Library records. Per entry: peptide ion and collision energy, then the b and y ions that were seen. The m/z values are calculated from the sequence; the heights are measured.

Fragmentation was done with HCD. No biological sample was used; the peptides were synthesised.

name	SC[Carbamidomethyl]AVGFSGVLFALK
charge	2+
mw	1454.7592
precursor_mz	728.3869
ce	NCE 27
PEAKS
147.113 (4) (y1)
248.070 (38) (b2)
260.197 (4) (y2)
319.107 (94) (b3)
331.234 (7) (y3)
418.175 (20) (b4)
475.197 (5) (b5)
478.302 (10) (y4)
491.292 (1) (y9(2+))
569.337 (1) (y11(2+))
591.386 (7) (y5)
604.856 (1) (y12(2+))
622.265 (4) (b6)
684.871 (2) (y13(2+))
690.455 (2) (y6)
709.297 (1) (b7)
747.476 (15) (y7)
766.319 (1) (b8)
834.508 (30) (y8)
865.387 (2) (b9)
978.471 (1) (b10)
981.577 (19) (y9)
1038.598 (100) (y10)
1125.540 (1) (b11)
1137.667 (33) (y11)
1196.577 (1) (b12)
1208.704 (29) (y12)
1309.661 (1) (b13)

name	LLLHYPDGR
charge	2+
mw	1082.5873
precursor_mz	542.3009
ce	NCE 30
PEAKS
175.119 (12) (y1)
227.175 (56) (b2)
232.140 (90) (y2)
372.675 (82) (y6(2+))
429.217 (56) (y7(2+))
444.220 (58) (y4)
477.318 (20) (b4)
485.759 (27) (y8(2+))
607.283 (100) (y5)
640.382 (16) (b5)
744.342 (73) (y6)
852.461 (17) (b7)
857.426 (35) (y7)

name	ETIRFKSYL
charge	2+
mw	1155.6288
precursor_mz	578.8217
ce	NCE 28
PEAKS
132.102 (21) (y1)
231.098 (10) (b2)
295.165 (50) (y2)
431.743 (26) (b7(2+))
500.283 (23) (b4)
513.274 (82) (b8(2+))
514.300 (28) (y8(2+))
647.351 (8) (b5)
775.446 (100) (b6)
813.462 (13) (y6)
862.478 (57) (b7)
926.546 (17) (y7)
1025.542 (16) (b8)

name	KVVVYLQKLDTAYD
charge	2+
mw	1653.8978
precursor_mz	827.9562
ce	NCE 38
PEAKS
134.045 (4) (y1)
228.171 (63) (b2)
297.108 (96) (y2)
327.239 (100) (b3)
368.145 (3) (y3)
426.307 (67) (b4)
589.371 (36) (b5)
593.863 (4) (b10(2+))
702.455 (33) (b6)
825.399 (36) (y7)
830.513 (24) (b7)
953.457 (8) (y8)
958.608 (8) (b8)
1066.542 (8) (y9)
1071.693 (7) (b9)
1186.719 (9) (b10)
1229.605 (12) (y10)
1328.673 (4) (y11)
1358.804 (5) (b12)

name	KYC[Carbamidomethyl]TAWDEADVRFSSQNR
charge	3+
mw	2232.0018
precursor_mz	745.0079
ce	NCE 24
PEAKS
175.119 (3) (y1)
292.166 (7) (b2)
452.196 (3) (b3)
497.265 (100) (y8(2+))
553.244 (1) (b4)
554.778 (1) (y9(2+))
590.297 (7) (y10(2+))
591.284 (2) (y5)
624.281 (4) (b5)
654.818 (22) (y11(2+))
712.332 (9) (y12(2+))
738.353 (4) (y6)
748.335 (2) (b12(2+))
805.371 (17) (y13(2+))
810.360 (1) (b6)
840.890 (12) (y14(2+))
891.414 (22) (y15(2+))
925.387 (6) (b7)
971.429 (36) (y16(2+))
993.522 (2) (y8)
1029.952 (1) (b17(2+))
1052.961 (33) (y17(2+))
1054.430 (2) (b8)
1240.494 (15) (b10)

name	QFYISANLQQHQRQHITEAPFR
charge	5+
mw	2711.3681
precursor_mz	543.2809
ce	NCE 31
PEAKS
175.119 (23) (y1)
210.124 (14) (y3(2+))
276.134 (20) (b2)
322.187 (11) (y2)
419.240 (51) (y3)
439.198 (26) (b3)
490.277 (22) (y4)
507.267 (23) (y12(3+))
549.954 (10) (y13(3+))
552.282 (15) (b4)
581.629 (9) (b14(3+))
592.640 (34) (y14(3+))
619.320 (33) (y5)
627.839 (12) (y10(2+))
630.334 (64) (y15(3+))
639.314 (8) (b5)
668.349 (100) (y16(3+))
691.868 (20) (y11(2+))
692.028 (47) (y17(3+))
710.351 (7) (b6)
720.367 (63) (y6)
721.039 (93) (y18(3+))
758.733 (9) (y19(3+))
760.397 (21) (y12(2+))
765.386 (7) (b19(3+))
824.427 (13) (y13(2+))
833.452 (12) (y7)
888.456 (13) (y14(2+))

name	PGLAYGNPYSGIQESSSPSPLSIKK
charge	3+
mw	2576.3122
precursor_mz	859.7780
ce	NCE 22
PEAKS
147.113 (11) (y1)
155.081 (42) (b2)
268.166 (80) (b3)
275.208 (23) (y2)
339.203 (100) (b4)
343.234 (3) (y6(2+))
388.292 (6) (y3)
435.276 (25) (y8(2+))
475.324 (11) (y4)
478.792 (16) (y9(2+))
502.266 (68) (b5)
522.308 (9) (y10(2+))
559.287 (19) (b6)
565.824 (23) (y11(2+))
630.346 (11) (y12(2+))
673.330 (53) (b7)
685.461 (12) (y6)
694.375 (22) (y13(2+))
750.917 (3) (y14(2+))
770.383 (4) (b8)
772.493 (5) (y7)
779.428 (10) (y15(2+))
822.944 (12) (y16(2+))
869.545 (69) (y8)
904.475 (3) (y17(2+))
933.446 (11) (b9)
953.002 (83) (y18(2+))
956.578 (21) (y9)
1010.023 (15) (y19(2+))
1038.534 (75) (y20(2+))
1043.609 (17) (y10)
1077.500 (15) (b11)
1120.066 (65) (y21(2+))
1130.642 (20) (y11)
1155.584 (46) (y22(2+))
1190.584 (20) (b12)
1212.126 (11) (y23(2+))
1240.637 (12) (y24(2+))
1259.684 (14) (y12)
1387.743 (7) (y13)
1447.685 (3) (b14)

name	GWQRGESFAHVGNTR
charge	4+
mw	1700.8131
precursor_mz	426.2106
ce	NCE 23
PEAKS
244.108 (13) (b2)
264.638 (1) (b4(2+))
330.170 (1) (y9(3+))
342.183 (3) (y6(2+))
377.701 (1) (y7(2+))
438.211 (2) (b12(3+))
444.225 (7) (y12(3+))
447.231 (8) (y4)
451.236 (1) (y8(2+))
486.911 (100) (y13(3+))
494.752 (10) (y9(2+))
510.238 (1) (b9(2+))
546.299 (6) (y5)
548.938 (2) (y14(3+))
683.358 (1) (y6)
754.395 (1) (y7)

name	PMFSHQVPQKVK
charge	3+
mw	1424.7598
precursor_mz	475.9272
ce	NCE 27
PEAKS
147.113 (14) (y1)
229.101 (20) (b2)
246.181 (6) (y2)
300.197 (16) (y5(2+))
300.634 (8) (b5(2+))
364.663 (100) (b6(2+))
374.276 (2) (y3)
413.761 (2) (y7(2+))
414.197 (37) (b7(2+))
482.290 (13) (y8(2+))
502.335 (2) (y4)
525.806 (12) (y9(2+))
526.753 (2) (b9(2+))
599.388 (100) (y5)
600.260 (15) (b5)
640.334 (11) (b11(2+))
664.861 (73) (y11(2+))
698.456 (20) (y6)
728.318 (17) (b6)
826.515 (6) (y7)
827.387 (10) (b7)
1052.498 (3) (b9)

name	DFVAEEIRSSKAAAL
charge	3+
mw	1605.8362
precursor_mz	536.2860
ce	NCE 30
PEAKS
132.102 (20) (y1)
203.139 (9) (y2)
263.103 (57) (b2)
274.176 (2) (y3)
345.213 (2) (y4)
362.171 (8) (b3)
402.240 (1) (y8(2+))
458.782 (7) (y9(2+))
523.304 (8) (y10(2+))
560.340 (1) (y6)
587.825 (20) (y11(2+))
623.344 (100) (y12(2+))
647.372 (1) (y7)
672.878 (84) (y13(2+))
803.473 (1) (y8)
1174.643 (1) (y11)